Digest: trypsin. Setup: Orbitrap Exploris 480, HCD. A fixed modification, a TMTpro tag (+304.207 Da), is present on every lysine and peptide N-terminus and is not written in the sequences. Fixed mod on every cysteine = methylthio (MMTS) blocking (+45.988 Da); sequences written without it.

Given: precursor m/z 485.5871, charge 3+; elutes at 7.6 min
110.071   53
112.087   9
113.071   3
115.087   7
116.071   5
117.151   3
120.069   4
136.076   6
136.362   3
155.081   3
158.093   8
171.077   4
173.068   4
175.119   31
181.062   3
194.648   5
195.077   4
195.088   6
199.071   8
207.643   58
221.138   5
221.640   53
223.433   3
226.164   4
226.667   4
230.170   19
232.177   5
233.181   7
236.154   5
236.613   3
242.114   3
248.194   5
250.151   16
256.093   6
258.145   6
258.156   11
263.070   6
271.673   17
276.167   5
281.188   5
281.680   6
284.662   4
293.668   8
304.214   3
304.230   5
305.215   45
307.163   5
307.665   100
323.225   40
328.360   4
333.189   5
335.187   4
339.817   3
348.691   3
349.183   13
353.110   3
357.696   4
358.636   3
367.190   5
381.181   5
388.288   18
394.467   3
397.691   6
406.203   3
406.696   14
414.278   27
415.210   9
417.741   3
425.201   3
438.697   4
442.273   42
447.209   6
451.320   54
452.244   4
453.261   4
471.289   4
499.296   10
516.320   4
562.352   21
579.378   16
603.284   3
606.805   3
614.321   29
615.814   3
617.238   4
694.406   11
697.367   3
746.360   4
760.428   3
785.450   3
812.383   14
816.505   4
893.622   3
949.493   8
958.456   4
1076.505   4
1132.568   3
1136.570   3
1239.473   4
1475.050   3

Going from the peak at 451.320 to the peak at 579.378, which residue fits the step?
Taking the difference yields 128.058, in agreement with glutamine (Q), residue mass 128.059.

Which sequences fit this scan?
HGDM[Oxidation]DQK
Estimated confidence: almost certain

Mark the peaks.
y1 +K 451.320; y1²⁺ 226.164; y2 +Q 579.378; y3 +D 694.406; b1 +H 442.273; b1²⁺ 221.640; b2 +G 499.296; b2²⁺ 250.151; b3 +D 614.321; b3²⁺ 307.665; b4²⁺ +M[Oxidation] 381.181; b5²⁺ +D 438.697; y2-NH3 562.352; y2-NH3²⁺ 281.680; y6-CH4SO 949.493; b5-CH4SO 812.383; a1 414.278; DM[Oxidation] internal 263.070; immonium H 110.071; cleaved tag 305.215

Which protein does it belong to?
Eukaryotic initiation factor 4A-I (EIF4A1, P60842), residues 303 to 309; number of other genes with the same peptide: 1.